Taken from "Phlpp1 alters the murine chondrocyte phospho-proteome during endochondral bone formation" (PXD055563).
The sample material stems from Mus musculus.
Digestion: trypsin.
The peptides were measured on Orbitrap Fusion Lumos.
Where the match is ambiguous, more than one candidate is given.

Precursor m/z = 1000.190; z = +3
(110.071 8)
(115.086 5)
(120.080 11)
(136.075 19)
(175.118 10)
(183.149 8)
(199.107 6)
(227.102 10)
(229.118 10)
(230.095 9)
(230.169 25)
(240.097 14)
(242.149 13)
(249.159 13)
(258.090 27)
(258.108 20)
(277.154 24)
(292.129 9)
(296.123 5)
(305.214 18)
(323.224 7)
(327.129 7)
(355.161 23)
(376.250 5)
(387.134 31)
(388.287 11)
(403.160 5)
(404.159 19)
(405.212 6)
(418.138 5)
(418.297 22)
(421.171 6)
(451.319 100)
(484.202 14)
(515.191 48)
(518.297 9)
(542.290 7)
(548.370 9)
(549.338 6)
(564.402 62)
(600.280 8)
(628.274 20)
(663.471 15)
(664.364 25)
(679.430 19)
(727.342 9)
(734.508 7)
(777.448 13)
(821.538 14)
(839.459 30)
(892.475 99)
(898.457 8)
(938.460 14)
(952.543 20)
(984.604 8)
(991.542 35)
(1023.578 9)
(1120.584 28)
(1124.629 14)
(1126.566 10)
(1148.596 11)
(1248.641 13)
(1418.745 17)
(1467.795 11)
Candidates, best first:
1. YLLQYQEPIPC[+57.0215]EQLVTALC[+57.0215]DIK[+304.2071] (99%)
Modifications: carbamidomethylation on C11, carbamidomethylation on C19 and a TMTpro tag on K22 | Elemental formula: C129[13C]7H217N29[15N]2O40S2 | Intensity explained: 46% | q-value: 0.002 | Species: Mus musculus | Measured neutral mass: 2997.548 Da | Order not shown by the fragments: Y1-L2, L3-Q4, Y5-E7, P8-I9, P10-V15
Peak assignments: 136.075 imm. Y; 249.159 a2; 277.154 b2; 305.214 whole tag; 355.161 int QEP; 387.134 int PC[+57.0215]E; 403.160 int YQE-H2O; 405.212 int LQY; 418.138 int C[+57.0215]EQ; 421.171 int YQE; 451.319 y1; 515.191 int PC[+57.0215]EQ; 518.297 b4; 564.402 y2; 628.274 int PC[+57.0215]EQL; 679.430 y3; 727.342 int PC[+57.0215]EQLV; 839.459 y4; 938.460 b7; 952.543 y5; 1023.578 y6; 1124.629 y7; 1148.596 b9